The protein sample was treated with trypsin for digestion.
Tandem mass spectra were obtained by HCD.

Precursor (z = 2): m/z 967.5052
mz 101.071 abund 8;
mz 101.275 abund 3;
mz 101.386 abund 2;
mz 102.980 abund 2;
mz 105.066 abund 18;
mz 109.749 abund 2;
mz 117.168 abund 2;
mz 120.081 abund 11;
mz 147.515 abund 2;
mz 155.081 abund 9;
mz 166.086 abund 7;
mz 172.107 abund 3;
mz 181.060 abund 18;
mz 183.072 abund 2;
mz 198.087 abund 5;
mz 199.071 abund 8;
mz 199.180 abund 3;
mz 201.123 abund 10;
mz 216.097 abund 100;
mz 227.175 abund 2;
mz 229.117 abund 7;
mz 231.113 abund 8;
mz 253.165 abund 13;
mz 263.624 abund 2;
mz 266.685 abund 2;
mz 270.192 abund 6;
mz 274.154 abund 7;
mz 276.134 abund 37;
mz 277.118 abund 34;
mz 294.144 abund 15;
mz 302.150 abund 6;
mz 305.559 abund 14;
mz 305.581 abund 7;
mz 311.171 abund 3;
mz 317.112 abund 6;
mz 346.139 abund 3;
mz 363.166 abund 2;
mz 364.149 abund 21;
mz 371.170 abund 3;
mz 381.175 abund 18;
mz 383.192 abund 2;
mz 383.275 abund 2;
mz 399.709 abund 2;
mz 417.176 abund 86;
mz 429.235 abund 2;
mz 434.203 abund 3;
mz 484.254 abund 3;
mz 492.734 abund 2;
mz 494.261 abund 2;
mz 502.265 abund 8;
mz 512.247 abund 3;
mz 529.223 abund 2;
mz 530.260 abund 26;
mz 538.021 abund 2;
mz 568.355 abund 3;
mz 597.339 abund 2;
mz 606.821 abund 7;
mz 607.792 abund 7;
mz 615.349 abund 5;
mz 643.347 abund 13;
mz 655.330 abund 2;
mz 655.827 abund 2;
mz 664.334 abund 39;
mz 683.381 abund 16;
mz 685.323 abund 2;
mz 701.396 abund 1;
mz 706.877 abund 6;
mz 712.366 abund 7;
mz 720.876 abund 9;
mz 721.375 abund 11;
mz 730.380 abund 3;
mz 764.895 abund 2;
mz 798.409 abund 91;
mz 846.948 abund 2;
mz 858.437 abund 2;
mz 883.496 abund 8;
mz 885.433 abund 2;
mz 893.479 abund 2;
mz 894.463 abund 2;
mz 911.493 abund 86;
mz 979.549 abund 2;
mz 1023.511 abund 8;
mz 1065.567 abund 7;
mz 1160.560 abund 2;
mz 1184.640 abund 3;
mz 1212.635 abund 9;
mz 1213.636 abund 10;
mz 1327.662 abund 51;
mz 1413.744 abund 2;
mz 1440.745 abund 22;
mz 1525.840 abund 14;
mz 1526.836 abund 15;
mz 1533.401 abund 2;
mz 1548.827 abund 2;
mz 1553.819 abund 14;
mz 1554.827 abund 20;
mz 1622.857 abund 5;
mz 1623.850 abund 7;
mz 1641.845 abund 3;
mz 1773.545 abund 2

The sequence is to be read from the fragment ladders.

The uncharged mass of the precursor at m/z 967.5052 (2+) is 1932.996 Da.

y series (read from the C-terminus; start 19.018, water plus a proton):
y1 166.086: +147.068 = F
y2 294.144: +128.058 = Q
y3 381.175: +87.031 = S
y4 494.261: +113.086 = L/I
y ion 1023.511: +529.250 = unidentified residues
Last y ion to MH+: 910.49 = unidentified residues

The b ions, taken from the N-terminus, build up from a proton (1.007):
b2 270.192: +269.185 = a gap consistent with L/I + R
b3 383.275: +113.083 = L/I
b5 568.355: +185.080 = a gap consistent with A + N, or G + Q
b6 683.381: +115.026 = D
b7 798.409: +115.028 = D
b8 911.493: +113.084 = L/I
b10 1065.567: +154.074 = a gap consistent with G + P
b11 1212.635: +147.068 = F
b12 1327.662: +115.027 = D
b13 1440.745: +113.083 = L/I
b14 1553.819: +113.074 = L/I
Last b -> MH+ - H2O (whole peptide): 362.17 = unidentified residues

Reading, N- to C-terminus: <269.185>L<185.080>DDL<154.074>FDLLSQF (unresolved stretches are given as masses). Leu and Ile weigh the same, so both are written L.

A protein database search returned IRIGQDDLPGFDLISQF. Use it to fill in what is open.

- IR: calculated 269.185, observed 269.185
- GQ: calculated 185.080, observed 185.080
- PG: calculated 154.074, observed 154.074
Its calculated mass is 1932.995 Da, and the precursor gives 1932.996.

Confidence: 99%
What each peak is: y1 166.086; y2 294.144; y3 381.175; y4 494.261; y9 1023.511; b2 270.192; b3 383.275; b5 568.355; b6 683.381; b7 798.409; b8 911.493; b10 1065.567; b11 1212.635; b11^2 606.821; b12 1327.662; b12^2 664.334; b13 1440.745; b13^2 720.876; b14 1553.819; y2-H2O 276.134; y2-NH3 277.118; y3-H2O 363.166; y3-NH3 364.149; b2-NH3 253.165; b8-H2O 893.479; b8-NH3 894.463; b12-H2O^2 655.330; b12-NH3^2 655.827; b13-NH3^2 712.366; b15-H2O 1622.857; a8 883.496; a11 1184.640; a14 1525.840; internal-PG 155.081; internal-SQ-H2O 198.087; internal-LI-CO 199.180; internal-IS 201.123; internal-SQ 216.097; internal-LI 227.175; internal-DL 229.117; internal-PGF 302.150; internal-DLPG 383.192; internal-PGFD 417.176; internal-DLIS 429.235; internal-PGFDL 530.260; internal-PGFDLI 643.347; imm. Q 101.071; imm. F 120.081; b13^2 13C 721.375; b11 13C 1213.636; a14 13C 1526.836; b14 13C 1554.827; b15-H2O 13C 1623.850